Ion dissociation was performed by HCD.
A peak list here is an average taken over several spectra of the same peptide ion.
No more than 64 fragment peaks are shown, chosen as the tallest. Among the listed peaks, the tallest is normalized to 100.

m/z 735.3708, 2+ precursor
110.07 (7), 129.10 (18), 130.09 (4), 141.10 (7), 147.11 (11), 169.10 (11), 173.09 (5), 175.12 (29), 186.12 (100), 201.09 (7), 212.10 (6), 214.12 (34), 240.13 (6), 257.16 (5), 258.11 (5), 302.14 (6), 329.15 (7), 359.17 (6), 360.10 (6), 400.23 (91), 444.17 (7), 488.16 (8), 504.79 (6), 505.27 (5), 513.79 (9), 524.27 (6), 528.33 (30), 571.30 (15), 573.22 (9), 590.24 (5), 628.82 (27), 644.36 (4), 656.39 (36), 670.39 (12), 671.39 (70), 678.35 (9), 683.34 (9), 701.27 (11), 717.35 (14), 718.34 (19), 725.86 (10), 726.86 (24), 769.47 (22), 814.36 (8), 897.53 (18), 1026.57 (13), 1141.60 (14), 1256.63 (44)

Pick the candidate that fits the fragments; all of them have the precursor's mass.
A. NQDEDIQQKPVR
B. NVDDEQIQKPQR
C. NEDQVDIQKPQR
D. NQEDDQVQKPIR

NVDDEQIQKPQR (B). In terms of matched b and y ions, the counts are 2 for A, 19 for B, 8 for C and 2 for D.

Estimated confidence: near certain, 99%
Assignments: 175.12: y1 | 400.23: y3 | 528.33: y4 | 656.39: y5 | 769.47: y6 | 897.53: y7 | 1026.57: y8 | 513.79: y8++ | 1141.60: y9 | 571.30: y9++ | 1256.63: y10 | 628.82: y10++ | 678.35: y11++ | 214.12: b2 | 329.15: b3 | 444.17: b4 | 573.22: b5 | 701.27: b6 | 814.36: b7 | 504.79: y8-H2O++ | 186.12: a2 | 726.86: precursor-NH3++ | 257.16: internal QK | 258.11: internal EQ | 360.10: internal DDE | 488.16: internal DDEQ